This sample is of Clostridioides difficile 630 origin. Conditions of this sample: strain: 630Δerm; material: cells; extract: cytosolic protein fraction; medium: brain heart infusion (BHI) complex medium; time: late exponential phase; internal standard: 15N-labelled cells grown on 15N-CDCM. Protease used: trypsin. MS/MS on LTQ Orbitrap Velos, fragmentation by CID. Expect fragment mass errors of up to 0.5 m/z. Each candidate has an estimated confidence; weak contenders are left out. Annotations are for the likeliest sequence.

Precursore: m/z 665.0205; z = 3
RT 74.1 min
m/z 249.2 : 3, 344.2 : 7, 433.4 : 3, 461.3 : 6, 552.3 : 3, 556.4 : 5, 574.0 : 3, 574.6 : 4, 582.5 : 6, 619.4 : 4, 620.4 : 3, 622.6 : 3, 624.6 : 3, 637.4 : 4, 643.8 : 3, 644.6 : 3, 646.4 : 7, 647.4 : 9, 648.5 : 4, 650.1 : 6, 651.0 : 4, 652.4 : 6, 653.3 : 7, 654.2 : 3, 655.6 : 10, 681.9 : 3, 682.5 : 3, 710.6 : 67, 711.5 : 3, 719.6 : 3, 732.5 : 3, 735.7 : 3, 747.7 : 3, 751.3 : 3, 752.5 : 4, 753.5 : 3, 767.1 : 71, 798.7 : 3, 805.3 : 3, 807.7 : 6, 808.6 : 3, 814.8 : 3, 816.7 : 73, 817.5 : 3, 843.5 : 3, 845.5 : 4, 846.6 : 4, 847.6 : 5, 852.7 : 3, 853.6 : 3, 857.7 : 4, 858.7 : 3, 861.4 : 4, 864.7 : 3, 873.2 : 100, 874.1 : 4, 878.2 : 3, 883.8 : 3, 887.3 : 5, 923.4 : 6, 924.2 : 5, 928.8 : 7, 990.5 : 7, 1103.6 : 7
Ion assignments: y16++ = 873.2; y15++ = 816.7; y14++ = 767.1; y13++ = 710.6; b10 = 1103.6; b9 = 990.5; b4 = 461.3; b5-H2O = 556.4; b8 = 861.4; y12++ = 681.9; b2 = 249.2; b10++ = 552.3
Rank 1: FTIVIGDDELKNDTATLK [99%]
Modified residues: none
Theoretical neutral mass: 1992.0415 Da
Matched intensity: 61%
Cleavages seen: 8 of 17
Protein: Histidine--tRNA ligase (hisS, Q183H5)